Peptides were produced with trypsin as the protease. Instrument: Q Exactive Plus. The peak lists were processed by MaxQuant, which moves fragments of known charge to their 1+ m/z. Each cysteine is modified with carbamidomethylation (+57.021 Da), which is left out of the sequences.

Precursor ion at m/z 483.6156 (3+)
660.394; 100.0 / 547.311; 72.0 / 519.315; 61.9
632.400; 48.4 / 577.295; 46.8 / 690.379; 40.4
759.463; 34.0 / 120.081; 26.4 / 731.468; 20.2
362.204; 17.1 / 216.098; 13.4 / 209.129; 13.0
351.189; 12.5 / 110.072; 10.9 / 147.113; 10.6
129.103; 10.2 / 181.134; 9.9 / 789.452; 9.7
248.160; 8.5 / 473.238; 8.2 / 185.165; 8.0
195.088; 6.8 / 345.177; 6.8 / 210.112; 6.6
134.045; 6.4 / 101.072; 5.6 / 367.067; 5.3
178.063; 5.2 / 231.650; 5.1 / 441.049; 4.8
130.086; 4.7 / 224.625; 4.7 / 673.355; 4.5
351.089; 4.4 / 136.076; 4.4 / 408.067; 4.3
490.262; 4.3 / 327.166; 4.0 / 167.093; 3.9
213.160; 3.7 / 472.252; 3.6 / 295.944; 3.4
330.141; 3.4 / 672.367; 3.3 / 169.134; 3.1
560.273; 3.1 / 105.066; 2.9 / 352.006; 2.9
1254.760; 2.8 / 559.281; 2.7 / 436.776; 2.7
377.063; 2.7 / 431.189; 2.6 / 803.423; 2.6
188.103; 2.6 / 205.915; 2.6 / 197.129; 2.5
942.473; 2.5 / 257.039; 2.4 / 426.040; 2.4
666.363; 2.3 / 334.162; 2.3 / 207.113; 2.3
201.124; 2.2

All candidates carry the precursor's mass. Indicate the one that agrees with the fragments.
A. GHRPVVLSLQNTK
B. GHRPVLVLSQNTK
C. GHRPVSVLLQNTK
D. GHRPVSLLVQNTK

B
Per candidate, the matched b and y ions number 11 for A, 15 for B, 9 for C and 9 for D.

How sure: firm, 99%
Peak assignments:
101.072  Q immonium
110.072  H immonium
129.103  y1-18
130.086  y1-17
147.113  y1
167.093  a2
169.134  internal PV-28
185.165  internal VL-28
188.103  internal SQ-28
195.088  b2
197.129  internal PV
201.124  internal LS
213.160  internal VL
216.098  internal SQ
224.625  b4^2+
248.160  y2
330.141  internal SQN
334.162  b3-17
345.177  y3-17
351.189  b3
362.204  y3
431.189  internal SQNT
436.776  b8^2+
472.252  y4-18
473.238  y4-17
490.262  y4
519.315  a5
547.311  b5
559.281  y5-18
560.273  y5-17
577.295  y5
632.400  a6
660.394  b6
672.367  y6-18
673.355  y6-17
690.379  y6
731.468  a7
759.463  b7
789.452  y7
1254.760  y11